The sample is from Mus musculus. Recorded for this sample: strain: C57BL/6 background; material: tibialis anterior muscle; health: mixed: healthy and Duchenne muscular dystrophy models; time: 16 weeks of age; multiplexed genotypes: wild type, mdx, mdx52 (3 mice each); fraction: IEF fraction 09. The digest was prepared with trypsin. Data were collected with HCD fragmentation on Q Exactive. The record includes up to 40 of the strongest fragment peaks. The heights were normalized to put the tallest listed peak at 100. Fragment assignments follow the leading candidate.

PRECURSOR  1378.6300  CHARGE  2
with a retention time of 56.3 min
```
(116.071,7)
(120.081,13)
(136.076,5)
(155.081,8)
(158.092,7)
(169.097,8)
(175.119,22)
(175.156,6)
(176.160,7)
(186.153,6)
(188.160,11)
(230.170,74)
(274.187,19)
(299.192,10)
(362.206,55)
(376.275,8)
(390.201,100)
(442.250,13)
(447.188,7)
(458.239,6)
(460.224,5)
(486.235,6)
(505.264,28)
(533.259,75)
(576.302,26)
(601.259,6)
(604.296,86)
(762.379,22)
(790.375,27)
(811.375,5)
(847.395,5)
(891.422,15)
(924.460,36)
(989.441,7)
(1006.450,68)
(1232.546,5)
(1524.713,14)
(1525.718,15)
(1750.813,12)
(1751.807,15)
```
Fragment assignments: 175.119 = y1 +R, 274.187 = y2 +V, 811.375 = y6, 924.460 = y7 +L, 1524.713 = y13, 1750.813 = y15 +PE, 390.201 = b1 +(+229.16)-C(+57.02), 533.259 = b2 +E(+14.02), 604.296 = b3 +A, 790.375 = b4 +W, 891.422 = b5 +T, 1006.450 = b6 +D, 1232.546 = b8 +PE, 158.092 = y1-NH3, 362.206 = a1, 505.264 = a2, 576.302 = a3, 762.379 = a4, 155.081 = int(PG), 169.097 = int(PA), 447.188 = int(PAYD), 486.235 = int(PGPAY), 601.259 = int(PGPAYD), 120.081 = F immonium, 136.076 = Y immonium, 230.170 = intact tag, 1525.718 = y13 iso1, 1751.807 = y15 iso1
Assignment: (+229.16)-C(+57.02)E(+14.02)AWTDPEPGPAYDLTFC(+57.02)EVR, high, 90%
Modified residues: a TMT 6/10/11-plex tag on the N-terminus, carbamidomethylation on C1, methylation on E2 and carbamidomethylation on C18 | Monoisotopic mass: 2755.2461 Da | Intensity explained: 90% | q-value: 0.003 | Residues whose order the peaks leave open: P7-E8, P9-D14, T16-E19